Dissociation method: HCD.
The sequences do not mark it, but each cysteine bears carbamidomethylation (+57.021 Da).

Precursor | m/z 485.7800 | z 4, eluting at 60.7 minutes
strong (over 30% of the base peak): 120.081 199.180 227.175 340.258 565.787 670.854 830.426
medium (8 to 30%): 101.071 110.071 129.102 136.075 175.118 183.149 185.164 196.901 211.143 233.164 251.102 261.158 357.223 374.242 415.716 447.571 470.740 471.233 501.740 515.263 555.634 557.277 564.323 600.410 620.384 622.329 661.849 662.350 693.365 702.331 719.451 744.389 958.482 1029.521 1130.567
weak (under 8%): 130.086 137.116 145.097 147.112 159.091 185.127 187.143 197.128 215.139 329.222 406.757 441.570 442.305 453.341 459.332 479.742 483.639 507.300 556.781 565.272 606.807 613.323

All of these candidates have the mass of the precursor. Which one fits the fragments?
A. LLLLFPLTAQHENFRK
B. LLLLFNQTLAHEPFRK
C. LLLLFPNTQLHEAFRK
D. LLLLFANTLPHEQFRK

Option A.

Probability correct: 0.99
Peaks accounted for:
* 101.071 = imm Q
* 110.071 = imm H
* 120.081 = imm F
* 129.102 = y1-H2O+
* 130.086 = y1-NH3+
* 147.112 = y1+
* 183.149 = int(PL-CO)
* 187.143 = int(LT-CO)
* 197.128 = int(LT-H2O)
* 199.180 = a2+
* 211.143 = int(PL)
* 215.139 = int(LT)
* 227.175 = b2+
* 233.164 = int(LF-CO)
* 261.158 = int(LF)
* 340.258 = b3+
* 374.242 = int(LLF)
* 415.716 = y6++
* 447.571 = y11+++
* 453.341 = b4+
* 470.740 = y7-H2O++
* 471.233 = y7-NH3++
* 479.742 = y7++
* 515.263 = y8++
* 556.781 = y9-H2O++
* 557.277 = y9-NH3++
* 564.323 = y4+
* 565.787 = y9++
* 600.410 = b5+
* 613.323 = y10-H2O++
* 622.329 = y10++
* 661.849 = y11-H2O++
* 662.350 = y11-H2O++ iso1
* 670.854 = y11++
* 693.365 = y5+
* 744.389 = y12++
* 830.426 = y6+
* 958.482 = y7+
* 1029.521 = y8+
* 1130.567 = y9+